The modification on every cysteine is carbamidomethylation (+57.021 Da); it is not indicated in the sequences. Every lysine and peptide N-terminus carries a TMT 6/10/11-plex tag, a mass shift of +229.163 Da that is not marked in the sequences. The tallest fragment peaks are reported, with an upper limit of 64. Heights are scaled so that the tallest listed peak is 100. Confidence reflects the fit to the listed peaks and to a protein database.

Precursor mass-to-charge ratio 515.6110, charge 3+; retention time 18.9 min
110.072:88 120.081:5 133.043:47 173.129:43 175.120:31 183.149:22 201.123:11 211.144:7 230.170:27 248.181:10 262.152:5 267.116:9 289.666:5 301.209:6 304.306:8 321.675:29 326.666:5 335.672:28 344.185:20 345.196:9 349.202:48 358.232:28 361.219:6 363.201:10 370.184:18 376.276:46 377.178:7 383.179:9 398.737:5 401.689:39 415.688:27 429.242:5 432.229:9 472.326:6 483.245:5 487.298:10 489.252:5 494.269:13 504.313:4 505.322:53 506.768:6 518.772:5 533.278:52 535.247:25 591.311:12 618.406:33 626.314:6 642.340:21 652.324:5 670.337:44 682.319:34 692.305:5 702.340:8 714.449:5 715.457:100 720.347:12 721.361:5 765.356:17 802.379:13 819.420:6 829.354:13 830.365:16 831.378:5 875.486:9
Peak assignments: y1 (376.276) | y2 (505.322) | y3 (618.406) | y4 (715.457) | y4 2+ (358.232) | y5 (875.486) | b1 (345.196) | b2 (432.229) | b3 (533.278) | b4 (670.337) | b4 2+ (335.672) | b5 (830.365) | b5 2+ (415.688) | y5-H2O 2+ (429.242) | b4-H2O (652.324) | b4-H2O 2+ (326.666) | a4 (642.340) | int(PL-CO) (183.149) | int(PL) (211.144) | imm(H) (110.072) | imm(C(cam)) (133.043) | cleaved tag (230.170)
Best candidate: DSTHCPLEK
Assignment confidence: 99%
PTMs: only the fixed ones | Calculated mass: 1543.8070 Da | Mass error: +2.7 ppm | Share of listed intensity explained: 56% | Observed mass: 1543.811 Da

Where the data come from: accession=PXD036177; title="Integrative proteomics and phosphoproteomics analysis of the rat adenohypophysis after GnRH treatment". Sample: Rattus norvegicus. Recorded for this sample: material: adenohypophysis; multiplexed conditions: negative control and GnRH (gonadorelin) treated. The peptides come from proteins digested with trypsin. Instrument used: Q Exactive HF. Fragmentation used: HCD.